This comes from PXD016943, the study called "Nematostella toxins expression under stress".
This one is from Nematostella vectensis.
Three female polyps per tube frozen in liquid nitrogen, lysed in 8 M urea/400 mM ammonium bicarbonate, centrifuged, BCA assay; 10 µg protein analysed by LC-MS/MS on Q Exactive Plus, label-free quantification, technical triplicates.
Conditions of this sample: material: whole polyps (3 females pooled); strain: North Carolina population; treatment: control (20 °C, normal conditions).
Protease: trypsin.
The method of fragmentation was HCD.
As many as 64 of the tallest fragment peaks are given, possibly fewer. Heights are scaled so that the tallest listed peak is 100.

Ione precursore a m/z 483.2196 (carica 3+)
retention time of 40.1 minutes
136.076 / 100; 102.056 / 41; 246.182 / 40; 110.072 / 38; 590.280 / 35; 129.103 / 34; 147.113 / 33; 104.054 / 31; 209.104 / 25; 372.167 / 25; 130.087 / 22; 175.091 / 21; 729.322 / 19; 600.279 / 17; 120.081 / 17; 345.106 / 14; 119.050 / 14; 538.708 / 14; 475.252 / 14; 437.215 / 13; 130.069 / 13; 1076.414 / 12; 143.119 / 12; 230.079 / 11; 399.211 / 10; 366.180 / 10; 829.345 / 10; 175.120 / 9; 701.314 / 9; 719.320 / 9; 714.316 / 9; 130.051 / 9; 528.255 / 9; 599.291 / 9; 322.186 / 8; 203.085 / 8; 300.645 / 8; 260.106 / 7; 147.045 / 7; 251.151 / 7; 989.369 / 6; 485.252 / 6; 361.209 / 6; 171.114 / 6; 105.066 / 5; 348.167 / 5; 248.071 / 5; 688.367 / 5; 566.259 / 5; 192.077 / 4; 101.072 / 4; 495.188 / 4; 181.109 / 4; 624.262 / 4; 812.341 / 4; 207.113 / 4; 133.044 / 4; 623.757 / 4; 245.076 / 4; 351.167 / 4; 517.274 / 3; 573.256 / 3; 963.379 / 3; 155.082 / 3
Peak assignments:
- y1 +K, 147.113
- y2 +V, 246.182
- y3 +D, 361.209
- y3++, 181.109
- y4 +N, 475.252
- y5 +D, 590.280
- y6 +E, 719.320
- b3 +YAH, 372.167
- b4 +L, 485.252
- b5 +D, 600.279
- b5++, 300.645
- b6 +E, 729.322
- y1-H2O, 129.103
- y1-NH3, 130.087
- y5-NH3, 573.256
- y6-H2O, 701.314
- a2, 207.113
- internal-AH, 209.104
- internal-DN, 230.079
- internal-DE, 245.076
- internal-HL, 251.151
- internal-AHL, 322.186
- internal-DND, 345.106
- internal-HLD, 366.180
- internal-AHLD, 437.215
- Imm-E, 102.056
- Imm-H, 110.072
- Imm-Y, 136.076
Interpretation: YAHLDEEDNDVK
Estimated confidence: confident, 99%
Modifications: none
Formula: C61H90N16O25
Matched intensity: 65%
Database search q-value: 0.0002
From protein: Fascin (NEMVEDRAFT_v1g182068, A7RUD3)
Taxon: Nematostella vectensis
Probable co-eluting peptide: MAGLSC[+57.0215]DDAESHR, charge 3, m/z 483.54; its peaks: y1 175.120, b2 203.085, b3 260.106, y3 399.211, y4 528.255, y5 599.291, y6 714.316, y7 829.345, y9 1076.414